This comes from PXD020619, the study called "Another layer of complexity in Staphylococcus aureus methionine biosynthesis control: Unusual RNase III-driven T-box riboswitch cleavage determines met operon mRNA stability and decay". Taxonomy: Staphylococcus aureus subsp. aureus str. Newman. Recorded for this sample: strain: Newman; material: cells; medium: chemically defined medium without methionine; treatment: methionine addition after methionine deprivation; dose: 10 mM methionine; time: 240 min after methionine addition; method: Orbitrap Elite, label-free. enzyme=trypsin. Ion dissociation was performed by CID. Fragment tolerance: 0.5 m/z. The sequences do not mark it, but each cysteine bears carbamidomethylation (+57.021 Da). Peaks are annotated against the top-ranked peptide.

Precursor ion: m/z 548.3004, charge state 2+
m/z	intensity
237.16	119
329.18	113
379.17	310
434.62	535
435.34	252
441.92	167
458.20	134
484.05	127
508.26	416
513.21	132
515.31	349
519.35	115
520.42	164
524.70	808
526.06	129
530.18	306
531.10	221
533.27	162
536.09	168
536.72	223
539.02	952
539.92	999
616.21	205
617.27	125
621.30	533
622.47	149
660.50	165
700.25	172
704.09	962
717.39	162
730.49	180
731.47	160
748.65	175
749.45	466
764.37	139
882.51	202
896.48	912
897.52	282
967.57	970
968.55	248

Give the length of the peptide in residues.
A total of 9 residues.

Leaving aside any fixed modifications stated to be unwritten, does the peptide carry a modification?
None.

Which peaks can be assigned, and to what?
[(967.57, "y8"), (539.02, "prec-H2O++"), (896.48, "y7"), (621.30, "y5"), (749.45, "y6"), (508.26, "y4"), (379.17, "y3"), (897.52, "y7 13C"), (968.55, "y8 13C"), (717.39, "b6"), (622.47, "y5 13C"), (458.20, "b4-NH3"), (329.18, "b3-H2O")]

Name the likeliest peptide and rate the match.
{"KAFQIEFGR": "confident, 99%"}

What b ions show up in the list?
b6.

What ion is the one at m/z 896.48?
m/z: 896.48 | Ion: y7 | Description: the last 7 residues (FQIEFGR), charge 1+

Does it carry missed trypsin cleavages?
Yes, 1; the enzyme did not cut after K1.